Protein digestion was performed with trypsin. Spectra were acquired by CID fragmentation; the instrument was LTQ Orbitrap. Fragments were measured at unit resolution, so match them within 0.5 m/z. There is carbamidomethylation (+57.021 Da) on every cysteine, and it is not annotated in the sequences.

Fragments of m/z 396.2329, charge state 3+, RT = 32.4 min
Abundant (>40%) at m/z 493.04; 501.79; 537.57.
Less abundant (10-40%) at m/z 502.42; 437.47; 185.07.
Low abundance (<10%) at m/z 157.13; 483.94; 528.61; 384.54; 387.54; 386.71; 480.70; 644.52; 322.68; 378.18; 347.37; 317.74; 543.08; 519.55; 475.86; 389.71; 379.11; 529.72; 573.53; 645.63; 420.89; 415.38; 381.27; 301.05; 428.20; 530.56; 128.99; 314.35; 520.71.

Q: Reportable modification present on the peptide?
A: Nope.

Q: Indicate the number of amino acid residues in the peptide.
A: 11 residues long.

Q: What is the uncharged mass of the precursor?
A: 1185.677 Da = 3 × (m/z − 1.00728).

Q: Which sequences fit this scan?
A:
* LAETKPTVATR (0.99)

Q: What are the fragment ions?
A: y3 347.37; y6 644.52; y6^2 322.68; y7^2 386.71; y8^2 437.47; y9^2 501.79; y10^2 537.57; b2 185.07; y9-H2O^2 493.04; a2 or y1-H2O 157.13; y6 13C 645.63

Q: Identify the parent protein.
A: Transketolase (A4U53_22095, A0A179BRT5, Rhizobium leguminosarum), residues 343 to 353 (shared; other genes: 9).

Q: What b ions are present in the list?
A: b2.

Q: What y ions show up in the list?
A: y3, y6, y7, y8, y9 and y10.